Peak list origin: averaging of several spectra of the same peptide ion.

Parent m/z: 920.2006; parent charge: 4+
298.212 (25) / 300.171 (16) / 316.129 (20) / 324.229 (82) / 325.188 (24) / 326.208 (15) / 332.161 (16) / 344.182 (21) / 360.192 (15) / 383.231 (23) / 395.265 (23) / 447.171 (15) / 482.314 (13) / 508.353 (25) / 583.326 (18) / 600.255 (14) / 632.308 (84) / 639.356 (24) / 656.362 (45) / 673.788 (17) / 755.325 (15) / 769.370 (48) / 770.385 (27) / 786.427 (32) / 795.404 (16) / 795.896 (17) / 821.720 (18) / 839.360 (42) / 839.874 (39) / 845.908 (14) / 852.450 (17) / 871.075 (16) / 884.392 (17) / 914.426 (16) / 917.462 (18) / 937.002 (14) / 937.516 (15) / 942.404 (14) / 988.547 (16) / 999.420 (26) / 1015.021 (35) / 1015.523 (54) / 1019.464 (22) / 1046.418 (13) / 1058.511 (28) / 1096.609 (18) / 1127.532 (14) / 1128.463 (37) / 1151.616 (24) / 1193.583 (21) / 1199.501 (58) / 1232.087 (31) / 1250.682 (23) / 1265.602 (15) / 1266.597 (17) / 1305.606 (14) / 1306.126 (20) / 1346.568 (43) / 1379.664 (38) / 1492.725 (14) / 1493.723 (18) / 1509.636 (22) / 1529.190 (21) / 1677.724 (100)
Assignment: (prop)-LLPLLWEM(ox)FPNHPNLLPAYFAEDDHPQMEK
Est. probability: 55%
Not ruled out: (prop)-LLPLLW(ox)EMFPNHPNLLPAYFAEDDHPQMEK - 30%; something else - 15%
The site of the modification is ambiguous.
Source protein: Putative acid--amine ligase YgiC (ygiC, P0ADT5)
Location: 269-298
Organism: Escherichia coli
What each peak is (best match): 632.308 = y5+, 769.370 = y6+, 884.392 = y7+, 999.420 = y8+, 1128.463 = y9+, 1199.501 = y10+, 600.255 = y10++, 1346.568 = y11+, 673.788 = y11++, 1509.636 = y12+, 755.325 = y12++, 1677.724 = y14+, 839.360 = y14++, 821.720 = y21+++, 1305.606 = y22++, 324.229 = int. LPL, 325.188 = int. PNL, 332.161 = int. PAY, 395.265 = int. LLPA, 639.356 = int. PLLWE, 770.385 = y6+ isotope, 839.874 = y14++ isotope, 1306.126 = y22++ isotope

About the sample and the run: In terms of species, the sample is from Escherichia coli. Precursors were fragmented using HCD.